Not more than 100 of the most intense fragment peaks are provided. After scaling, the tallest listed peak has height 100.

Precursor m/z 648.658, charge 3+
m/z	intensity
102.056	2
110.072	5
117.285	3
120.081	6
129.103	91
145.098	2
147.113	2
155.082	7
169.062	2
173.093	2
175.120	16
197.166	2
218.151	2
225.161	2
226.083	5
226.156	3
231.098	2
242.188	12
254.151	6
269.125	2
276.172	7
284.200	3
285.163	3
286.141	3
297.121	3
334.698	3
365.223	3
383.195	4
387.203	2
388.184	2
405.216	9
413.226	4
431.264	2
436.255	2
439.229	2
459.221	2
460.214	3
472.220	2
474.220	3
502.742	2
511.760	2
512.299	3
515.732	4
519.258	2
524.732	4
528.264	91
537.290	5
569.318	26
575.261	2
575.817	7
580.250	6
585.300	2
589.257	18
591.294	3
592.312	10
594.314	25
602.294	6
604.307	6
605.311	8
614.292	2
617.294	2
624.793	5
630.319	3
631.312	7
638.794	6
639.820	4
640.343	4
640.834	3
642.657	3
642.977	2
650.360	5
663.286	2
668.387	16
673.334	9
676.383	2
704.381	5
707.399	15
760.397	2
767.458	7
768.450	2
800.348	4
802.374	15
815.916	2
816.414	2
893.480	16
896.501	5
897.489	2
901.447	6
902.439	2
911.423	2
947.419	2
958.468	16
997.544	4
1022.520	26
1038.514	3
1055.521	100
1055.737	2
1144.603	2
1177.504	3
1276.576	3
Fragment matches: {"175.120": "y1 +R", "276.172": "y2 +T", "413.226": "y3 +H", "512.299": "y4 +V", "569.318": "y5 +G", "285.163": "y5(2+)", "668.387": "y6 +V", "334.698": "y6(2+)", "767.458": "y7 +V", "896.501": "y8 +E", "997.544": "y9 +T", "1144.603": "y10 +F", "760.397": "y13(2+) +THH", "169.062": "b2 +AN[Ammonia-loss]", "226.083": "b3 +G", "297.121": "b4 +A", "663.286": "b7 +QTH", "800.348": "b8 +H", "947.419": "b9 +F", "524.732": "b10(2+) +T", "1177.504": "b11 +E", "589.257": "b11(2+)", "1276.576": "b12 +V", "638.794": "b12(2+)", "815.916": "y14-17(2+)", "515.732": "b10-18(2+)", "580.250": "b11-18(2+)", "269.125": "a4", "642.657": "precursor-18(3+)", "642.977": "precursor-17(3+)", "102.056": "immonium E", "110.072": "immonium H", "120.081": "immonium F", "816.414": "y14-17(2+) isotope"}
ID: AN[Ammonia-loss]GAQTHHFTEVVGVHTR (likely)

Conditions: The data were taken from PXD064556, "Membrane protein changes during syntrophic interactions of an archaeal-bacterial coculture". Species in the dataset: Nitratidesulfovibrio vulgaris str. Hildenborough and Methanococcus maripaludis S2. Enzyme: trypsin. MS/MS on Orbitrap Exploris 480, fragmentation by HCD.